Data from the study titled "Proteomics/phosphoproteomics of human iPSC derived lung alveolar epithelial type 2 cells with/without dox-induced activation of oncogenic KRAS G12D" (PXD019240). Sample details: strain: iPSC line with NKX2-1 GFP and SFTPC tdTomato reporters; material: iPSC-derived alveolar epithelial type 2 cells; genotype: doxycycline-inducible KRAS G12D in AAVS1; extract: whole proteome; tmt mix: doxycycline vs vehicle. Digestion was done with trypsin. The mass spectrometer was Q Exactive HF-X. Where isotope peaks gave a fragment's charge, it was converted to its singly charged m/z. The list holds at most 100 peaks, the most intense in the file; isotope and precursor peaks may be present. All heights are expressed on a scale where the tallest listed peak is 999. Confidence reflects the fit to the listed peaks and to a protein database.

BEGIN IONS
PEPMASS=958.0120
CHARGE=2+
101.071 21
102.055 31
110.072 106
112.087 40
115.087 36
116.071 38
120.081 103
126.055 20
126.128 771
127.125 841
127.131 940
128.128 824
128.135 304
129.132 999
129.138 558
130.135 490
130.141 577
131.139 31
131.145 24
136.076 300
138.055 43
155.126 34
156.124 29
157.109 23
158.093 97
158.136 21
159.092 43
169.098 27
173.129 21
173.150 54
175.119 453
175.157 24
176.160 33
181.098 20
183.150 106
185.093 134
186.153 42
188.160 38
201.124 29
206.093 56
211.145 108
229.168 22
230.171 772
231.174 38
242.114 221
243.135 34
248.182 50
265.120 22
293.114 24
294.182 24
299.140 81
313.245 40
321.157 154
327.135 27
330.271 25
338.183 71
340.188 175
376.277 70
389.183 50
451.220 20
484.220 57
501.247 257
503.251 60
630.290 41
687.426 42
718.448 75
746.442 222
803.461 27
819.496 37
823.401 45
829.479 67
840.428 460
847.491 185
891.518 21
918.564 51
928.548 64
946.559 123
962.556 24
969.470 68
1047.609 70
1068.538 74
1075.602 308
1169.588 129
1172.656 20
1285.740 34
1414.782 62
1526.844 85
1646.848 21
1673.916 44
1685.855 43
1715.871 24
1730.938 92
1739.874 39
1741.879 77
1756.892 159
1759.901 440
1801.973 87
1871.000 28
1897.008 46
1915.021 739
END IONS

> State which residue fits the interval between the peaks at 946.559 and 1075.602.
Gap of 129.043 observed, consistent with residue mass 129.043 for glutamate (E).

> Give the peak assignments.
y(1)+ +R = 175.119 | y(2)+ +Y = 338.183 | y(3)+ +Y = 501.247 | y(4)+ +E = 630.290 | y(6)+ +PL = 840.428 | y(7)+ +E = 969.470 | y(8)+ +V = 1068.538 | y(9)+ +T = 1169.588 | y(10)+ +K[TMT6plex] = 1526.844 | y(11)+ +F = 1673.916 | y(12)+ +G = 1730.938 | y(13)+ +A = 1801.973 | b(2)+ +[Acetyl]-AA = 185.093 | b(3)+ +G = 242.114 | b(4)+ +F = 389.183 | b(5)+ +K[TMT6plex] = 746.442 | b(6)+ +T = 847.491 | b(7)+ +V = 946.559 | b(8)+ +E = 1075.602 | b(9)+ +P = 1172.656 | b(10)+ +L = 1285.740 | b(11)+ +E = 1414.782 | y(1)-H2O+ = 157.109 | y(1)-NH3+ = 158.093 | y(2)-NH3+ = 321.157 | y(3)-NH3+ = 484.220 | y(6)-NH3+ = 823.401 | b(6)-H2O+ = 829.479 | b(7)-H2O+ = 928.548 | a(5)+ = 718.448 | a(6)+ = 819.496 | a(7)+ = 918.564 | a(8)+ = 1047.609 | prec+ = 1915.021 | TV-CO internal = 173.129 | PL-CO internal = 183.150 | TV internal = 201.124 | PL internal = 211.145 | LE internal = 243.135 | EY-CO internal = 265.120 | EY internal = 293.114 | YY-CO internal = 299.140 | YY internal = 327.135 | EPL internal = 340.188 | PLEY internal = 503.251 | K[TMT6plex]TVE internal = 687.426 | immonium E = 102.055 | immonium R-NH3 = 112.087 | immonium F = 120.081 | immonium Y = 136.076 | intact tag = 230.171 | tag reporter = 126.128 | tag reporter = 127.125 | tag reporter = 127.131 | tag reporter = 128.128 | tag reporter = 128.135 | tag reporter = 129.132 | tag reporter = 129.138 | tag reporter = 130.135 | tag reporter = 130.141 | tag reporter = 131.139 | tag reporter = 131.145 | intact tag isotope = 231.174

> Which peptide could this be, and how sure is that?
[Acetyl]-AAGFK[TMT6plex]TVEPLEYYR - 0.99

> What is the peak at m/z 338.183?
m/z 338.183: y(2)+, the last 2 residues (YR), charge 1+.

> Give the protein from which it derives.
Exosome complex component RRP43 (EXOSC8, Q96B26), residues 2 to 15.

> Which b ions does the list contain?
b2, b3, b4, b5, b6, b7, b8, b9, b10 and b11.

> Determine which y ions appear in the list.
y1, y2, y3, y4, y6, y7, y8, y9, y10, y11, y12 and y13.